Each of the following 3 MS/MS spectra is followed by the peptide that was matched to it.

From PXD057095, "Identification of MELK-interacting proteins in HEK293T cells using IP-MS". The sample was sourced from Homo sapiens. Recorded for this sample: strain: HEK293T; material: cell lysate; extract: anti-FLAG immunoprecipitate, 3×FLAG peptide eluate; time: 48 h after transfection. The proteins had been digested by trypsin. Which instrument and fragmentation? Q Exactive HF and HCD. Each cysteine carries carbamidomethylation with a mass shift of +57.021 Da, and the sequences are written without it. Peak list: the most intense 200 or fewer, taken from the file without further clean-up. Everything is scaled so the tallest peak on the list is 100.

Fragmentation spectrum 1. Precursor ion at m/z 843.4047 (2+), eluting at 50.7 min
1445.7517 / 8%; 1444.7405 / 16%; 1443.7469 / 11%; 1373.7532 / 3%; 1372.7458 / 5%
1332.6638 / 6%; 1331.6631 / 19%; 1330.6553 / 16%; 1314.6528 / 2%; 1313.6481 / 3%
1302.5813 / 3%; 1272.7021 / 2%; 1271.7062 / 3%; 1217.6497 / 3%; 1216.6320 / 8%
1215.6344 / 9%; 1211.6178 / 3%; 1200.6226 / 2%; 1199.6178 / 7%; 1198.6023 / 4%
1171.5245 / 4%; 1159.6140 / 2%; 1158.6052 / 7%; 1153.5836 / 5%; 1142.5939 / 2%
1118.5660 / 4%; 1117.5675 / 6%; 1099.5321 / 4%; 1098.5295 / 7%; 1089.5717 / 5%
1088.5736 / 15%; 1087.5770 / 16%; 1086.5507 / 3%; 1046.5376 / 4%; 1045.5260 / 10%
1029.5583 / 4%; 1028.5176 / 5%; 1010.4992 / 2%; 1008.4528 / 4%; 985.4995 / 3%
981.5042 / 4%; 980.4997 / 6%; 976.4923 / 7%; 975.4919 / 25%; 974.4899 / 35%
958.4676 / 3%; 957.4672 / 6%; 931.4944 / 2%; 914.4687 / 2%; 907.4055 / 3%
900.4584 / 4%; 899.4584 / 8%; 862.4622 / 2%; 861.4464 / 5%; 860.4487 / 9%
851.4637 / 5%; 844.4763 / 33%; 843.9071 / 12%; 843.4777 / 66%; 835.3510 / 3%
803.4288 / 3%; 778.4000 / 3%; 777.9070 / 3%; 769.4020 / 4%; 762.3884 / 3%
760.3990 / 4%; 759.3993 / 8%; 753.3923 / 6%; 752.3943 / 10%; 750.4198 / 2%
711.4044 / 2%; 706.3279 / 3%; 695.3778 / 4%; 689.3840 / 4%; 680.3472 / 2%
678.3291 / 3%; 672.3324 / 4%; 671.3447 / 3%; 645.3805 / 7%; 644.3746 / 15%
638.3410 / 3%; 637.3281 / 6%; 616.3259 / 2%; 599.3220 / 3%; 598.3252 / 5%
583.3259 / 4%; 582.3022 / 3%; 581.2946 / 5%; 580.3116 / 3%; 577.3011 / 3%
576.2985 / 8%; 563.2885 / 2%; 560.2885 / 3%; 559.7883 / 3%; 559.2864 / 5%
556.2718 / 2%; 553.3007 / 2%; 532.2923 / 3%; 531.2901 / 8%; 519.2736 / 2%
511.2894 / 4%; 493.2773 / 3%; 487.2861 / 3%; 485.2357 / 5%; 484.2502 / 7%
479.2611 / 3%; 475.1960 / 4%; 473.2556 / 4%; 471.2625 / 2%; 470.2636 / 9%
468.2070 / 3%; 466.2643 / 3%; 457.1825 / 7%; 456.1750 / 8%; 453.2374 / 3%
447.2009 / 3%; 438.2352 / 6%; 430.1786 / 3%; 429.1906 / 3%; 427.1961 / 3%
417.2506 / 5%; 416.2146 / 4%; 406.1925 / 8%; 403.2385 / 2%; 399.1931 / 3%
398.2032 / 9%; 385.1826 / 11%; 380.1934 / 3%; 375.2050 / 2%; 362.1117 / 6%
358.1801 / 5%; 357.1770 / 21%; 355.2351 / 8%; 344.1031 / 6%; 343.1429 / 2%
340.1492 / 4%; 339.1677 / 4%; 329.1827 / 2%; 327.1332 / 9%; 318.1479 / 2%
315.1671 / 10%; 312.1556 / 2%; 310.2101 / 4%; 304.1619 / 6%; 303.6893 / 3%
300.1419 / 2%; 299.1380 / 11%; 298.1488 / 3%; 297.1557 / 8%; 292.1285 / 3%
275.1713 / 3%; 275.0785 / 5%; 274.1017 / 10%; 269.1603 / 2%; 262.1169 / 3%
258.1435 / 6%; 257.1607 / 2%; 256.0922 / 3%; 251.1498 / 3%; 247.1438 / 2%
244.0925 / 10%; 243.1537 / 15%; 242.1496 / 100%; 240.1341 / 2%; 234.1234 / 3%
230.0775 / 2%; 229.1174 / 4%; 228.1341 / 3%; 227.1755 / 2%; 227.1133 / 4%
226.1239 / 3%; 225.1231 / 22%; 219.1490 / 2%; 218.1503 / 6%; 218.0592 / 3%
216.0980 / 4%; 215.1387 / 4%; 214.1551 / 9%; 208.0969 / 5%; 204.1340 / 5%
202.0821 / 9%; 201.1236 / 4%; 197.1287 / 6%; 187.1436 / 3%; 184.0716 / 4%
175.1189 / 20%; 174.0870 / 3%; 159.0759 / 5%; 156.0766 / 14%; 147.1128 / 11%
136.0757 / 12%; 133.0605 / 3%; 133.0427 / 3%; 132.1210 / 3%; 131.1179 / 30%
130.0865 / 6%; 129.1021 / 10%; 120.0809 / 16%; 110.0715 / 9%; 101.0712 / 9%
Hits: {"YYELHETIGTGGFAK": "90%"}
Formula: C78H112N18O24
Calculated monoisotopic mass: 1684.8097 Da
Share of listed intensity explained: 12%
Ions assigned: 147.1128 y1, 218.1503 y2, 479.2611 y5, 580.3116 y6, 637.3281 y7, 750.4198 y8, 851.4637 y9, 980.4997 y10, 1117.5675 y11, 559.2864 y11²⁺, 680.3472 y13²⁺, 327.1332 b2, 456.1750 b3, 706.3279 b5, 835.3510 b6, 129.1021 y1-H2O, 130.0865 y1-NH3, 201.1236 y2-NH3, 563.2885 y6-NH3, 671.3447 y13-H2O²⁺, 299.1380 a2, 110.0715 H immonium, 120.0809 F immonium, 136.0757 Y immonium, 300.1419 a2 iso1, 559.7883 y11²⁺ iso1, 560.2885 y11²⁺ iso2, 981.5042 y10 iso1, 1118.5660 y11 iso1

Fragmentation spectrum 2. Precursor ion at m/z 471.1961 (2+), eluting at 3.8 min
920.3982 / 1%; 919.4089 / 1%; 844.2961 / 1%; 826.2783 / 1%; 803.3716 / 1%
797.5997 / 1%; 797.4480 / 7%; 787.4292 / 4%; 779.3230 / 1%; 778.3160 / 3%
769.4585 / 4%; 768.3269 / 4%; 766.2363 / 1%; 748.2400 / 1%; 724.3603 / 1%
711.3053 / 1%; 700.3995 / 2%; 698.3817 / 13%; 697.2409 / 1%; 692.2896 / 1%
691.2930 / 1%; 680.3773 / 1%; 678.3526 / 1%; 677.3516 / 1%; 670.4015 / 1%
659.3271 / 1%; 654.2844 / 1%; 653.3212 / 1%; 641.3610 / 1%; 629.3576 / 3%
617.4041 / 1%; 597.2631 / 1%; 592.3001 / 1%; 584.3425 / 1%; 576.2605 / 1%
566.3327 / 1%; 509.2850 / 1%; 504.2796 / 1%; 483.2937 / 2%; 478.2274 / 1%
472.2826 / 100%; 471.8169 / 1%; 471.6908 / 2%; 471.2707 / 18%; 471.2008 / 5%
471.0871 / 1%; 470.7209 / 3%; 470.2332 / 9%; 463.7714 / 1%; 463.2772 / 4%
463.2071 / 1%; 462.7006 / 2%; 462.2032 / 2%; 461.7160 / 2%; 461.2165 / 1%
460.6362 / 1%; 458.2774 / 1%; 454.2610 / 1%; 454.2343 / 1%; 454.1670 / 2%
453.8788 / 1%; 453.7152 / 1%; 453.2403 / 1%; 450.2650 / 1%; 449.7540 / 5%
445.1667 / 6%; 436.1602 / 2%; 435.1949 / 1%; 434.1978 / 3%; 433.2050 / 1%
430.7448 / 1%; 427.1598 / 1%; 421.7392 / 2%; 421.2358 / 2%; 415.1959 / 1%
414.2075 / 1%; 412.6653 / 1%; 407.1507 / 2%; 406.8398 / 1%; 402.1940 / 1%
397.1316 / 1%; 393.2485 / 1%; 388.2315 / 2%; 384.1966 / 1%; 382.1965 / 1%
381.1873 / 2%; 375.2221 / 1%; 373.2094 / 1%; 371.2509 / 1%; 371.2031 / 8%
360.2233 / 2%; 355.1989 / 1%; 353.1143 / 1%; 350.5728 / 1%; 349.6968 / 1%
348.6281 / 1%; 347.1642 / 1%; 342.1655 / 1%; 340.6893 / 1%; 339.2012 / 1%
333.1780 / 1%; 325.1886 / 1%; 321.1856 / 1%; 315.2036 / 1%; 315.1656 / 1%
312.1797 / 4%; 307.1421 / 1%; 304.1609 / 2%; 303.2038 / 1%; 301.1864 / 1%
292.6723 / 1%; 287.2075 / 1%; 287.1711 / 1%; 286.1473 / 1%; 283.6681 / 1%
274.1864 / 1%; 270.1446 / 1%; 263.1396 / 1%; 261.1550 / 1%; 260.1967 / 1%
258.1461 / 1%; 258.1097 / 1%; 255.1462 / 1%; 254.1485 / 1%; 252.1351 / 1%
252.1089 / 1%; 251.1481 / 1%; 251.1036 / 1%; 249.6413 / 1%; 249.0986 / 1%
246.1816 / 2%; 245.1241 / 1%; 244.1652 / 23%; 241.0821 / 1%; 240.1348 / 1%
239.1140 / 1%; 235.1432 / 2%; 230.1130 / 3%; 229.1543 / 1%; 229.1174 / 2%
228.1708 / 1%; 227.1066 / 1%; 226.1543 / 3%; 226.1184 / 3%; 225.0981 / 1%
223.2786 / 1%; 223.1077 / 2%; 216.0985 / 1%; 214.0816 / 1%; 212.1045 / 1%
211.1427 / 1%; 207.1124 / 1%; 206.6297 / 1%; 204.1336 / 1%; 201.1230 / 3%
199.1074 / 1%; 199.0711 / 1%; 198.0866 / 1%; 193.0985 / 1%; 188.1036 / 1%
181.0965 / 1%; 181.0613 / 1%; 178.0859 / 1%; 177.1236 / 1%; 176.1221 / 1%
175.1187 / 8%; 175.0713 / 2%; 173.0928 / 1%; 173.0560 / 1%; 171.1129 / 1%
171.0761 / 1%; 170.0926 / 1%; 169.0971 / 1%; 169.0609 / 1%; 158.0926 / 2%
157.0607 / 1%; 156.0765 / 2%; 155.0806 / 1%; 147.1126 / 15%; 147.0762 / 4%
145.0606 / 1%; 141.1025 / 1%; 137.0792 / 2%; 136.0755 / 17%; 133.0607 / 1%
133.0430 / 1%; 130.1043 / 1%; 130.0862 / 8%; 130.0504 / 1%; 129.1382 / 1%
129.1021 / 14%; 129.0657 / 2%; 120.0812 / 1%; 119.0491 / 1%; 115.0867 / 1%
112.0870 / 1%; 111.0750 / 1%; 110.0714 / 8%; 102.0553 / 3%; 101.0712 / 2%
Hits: {"YSDNEEGK": "95%"}
Formula: C38H56N10O18
Calculated monoisotopic mass: 940.3774 Da
Share of listed intensity explained: 15%
Ions assigned: 147.1126 y1, 204.1336 y2, 333.1780 y3, 576.2605 y5, 691.2930 y6, 778.3160 y7, 251.1036 b2, 129.1021 y1-H2O, 130.0862 y1-NH3, 315.1656 y3-H2O, 223.1077 a2, 102.0553 E immonium, 136.0755 Y immonium, 137.0792 Y immonium iso1, 779.3230 y7 iso1

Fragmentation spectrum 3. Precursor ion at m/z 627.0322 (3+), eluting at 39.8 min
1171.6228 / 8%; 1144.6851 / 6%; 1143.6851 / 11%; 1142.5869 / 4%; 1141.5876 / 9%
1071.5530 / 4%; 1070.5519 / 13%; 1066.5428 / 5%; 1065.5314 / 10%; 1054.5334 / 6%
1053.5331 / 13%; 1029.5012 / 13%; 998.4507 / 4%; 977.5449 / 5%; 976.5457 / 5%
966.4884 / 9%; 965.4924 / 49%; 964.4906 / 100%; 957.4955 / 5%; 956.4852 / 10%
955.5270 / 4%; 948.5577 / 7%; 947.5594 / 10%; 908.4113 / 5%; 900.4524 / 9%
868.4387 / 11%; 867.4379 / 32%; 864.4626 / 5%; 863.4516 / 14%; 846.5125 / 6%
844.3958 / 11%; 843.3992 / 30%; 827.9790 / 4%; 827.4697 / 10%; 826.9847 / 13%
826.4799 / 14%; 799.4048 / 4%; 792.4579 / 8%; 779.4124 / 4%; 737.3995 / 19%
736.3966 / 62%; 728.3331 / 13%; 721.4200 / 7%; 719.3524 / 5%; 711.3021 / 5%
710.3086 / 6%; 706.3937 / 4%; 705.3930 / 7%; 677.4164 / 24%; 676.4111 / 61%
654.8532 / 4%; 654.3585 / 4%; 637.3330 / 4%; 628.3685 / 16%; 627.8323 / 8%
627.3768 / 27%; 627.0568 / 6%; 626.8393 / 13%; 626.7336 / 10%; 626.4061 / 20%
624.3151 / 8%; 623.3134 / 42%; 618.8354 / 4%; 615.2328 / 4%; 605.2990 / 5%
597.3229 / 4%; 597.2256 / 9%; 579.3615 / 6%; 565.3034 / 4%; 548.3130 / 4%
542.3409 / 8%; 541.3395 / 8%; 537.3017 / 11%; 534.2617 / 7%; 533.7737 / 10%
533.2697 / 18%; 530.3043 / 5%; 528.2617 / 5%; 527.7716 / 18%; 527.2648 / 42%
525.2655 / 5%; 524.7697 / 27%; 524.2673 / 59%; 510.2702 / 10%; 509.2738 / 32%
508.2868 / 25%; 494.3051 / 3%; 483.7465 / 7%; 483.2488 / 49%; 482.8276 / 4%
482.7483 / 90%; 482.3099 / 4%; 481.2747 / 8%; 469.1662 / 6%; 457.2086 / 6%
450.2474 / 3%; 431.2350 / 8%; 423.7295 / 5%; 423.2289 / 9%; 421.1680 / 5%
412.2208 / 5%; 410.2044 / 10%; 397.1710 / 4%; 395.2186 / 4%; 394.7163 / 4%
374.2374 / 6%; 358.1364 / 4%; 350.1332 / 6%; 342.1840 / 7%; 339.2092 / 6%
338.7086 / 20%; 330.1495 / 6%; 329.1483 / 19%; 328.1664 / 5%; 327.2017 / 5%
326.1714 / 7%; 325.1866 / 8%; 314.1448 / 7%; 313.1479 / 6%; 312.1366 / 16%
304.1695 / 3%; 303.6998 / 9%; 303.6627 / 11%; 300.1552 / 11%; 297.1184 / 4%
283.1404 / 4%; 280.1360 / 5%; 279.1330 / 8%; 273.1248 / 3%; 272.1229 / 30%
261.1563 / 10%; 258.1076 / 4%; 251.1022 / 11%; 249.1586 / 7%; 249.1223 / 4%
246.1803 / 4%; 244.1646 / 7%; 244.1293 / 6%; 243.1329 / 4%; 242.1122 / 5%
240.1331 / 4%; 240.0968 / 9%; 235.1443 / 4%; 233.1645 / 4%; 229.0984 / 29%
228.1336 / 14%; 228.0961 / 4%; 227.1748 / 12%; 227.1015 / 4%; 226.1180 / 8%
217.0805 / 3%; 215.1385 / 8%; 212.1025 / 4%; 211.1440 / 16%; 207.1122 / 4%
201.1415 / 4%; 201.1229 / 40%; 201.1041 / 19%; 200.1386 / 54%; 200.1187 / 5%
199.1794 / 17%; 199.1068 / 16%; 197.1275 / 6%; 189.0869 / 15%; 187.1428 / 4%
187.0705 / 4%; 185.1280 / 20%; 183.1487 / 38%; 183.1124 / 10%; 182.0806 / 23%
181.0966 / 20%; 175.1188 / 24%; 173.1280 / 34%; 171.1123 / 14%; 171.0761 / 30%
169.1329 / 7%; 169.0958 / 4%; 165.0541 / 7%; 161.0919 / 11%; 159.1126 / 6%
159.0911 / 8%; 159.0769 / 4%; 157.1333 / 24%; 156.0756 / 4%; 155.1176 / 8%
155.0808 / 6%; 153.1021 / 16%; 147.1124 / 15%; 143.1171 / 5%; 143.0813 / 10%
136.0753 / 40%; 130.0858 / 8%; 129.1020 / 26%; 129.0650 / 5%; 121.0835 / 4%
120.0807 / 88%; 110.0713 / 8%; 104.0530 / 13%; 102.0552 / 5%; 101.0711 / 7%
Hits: {"NLPPSGAVPVTGIPPHVVK": "99%"}
Formula: C87H143N23O23
Calculated monoisotopic mass: 1878.0727 Da
Share of listed intensity explained: 19%
Ions assigned: 147.1124 y1, 246.1803 y2, 173.1280 y3²⁺, 482.3099 y4, 579.3615 y5, 676.4111 y6, 338.7086 y6²⁺, 846.5125 y8, 947.5594 y9, 1143.6851 y11, 826.4799 y17²⁺, 228.1336 b2, 325.1866 b3, 509.2738 b5, 637.3330 b7, 736.3966 b8, 129.1020 y1-H2O, 130.0858 y1-NH3, 200.1386 a2, 481.2747 a5, 110.0713 H immonium, 201.1415 a2 iso1, 339.2092 y6²⁺ iso1, 677.4164 y6 iso1, 737.3995 b8 iso1, 826.9847 y17²⁺ iso1, 948.5577 y9 iso1, 1144.6851 y11 iso1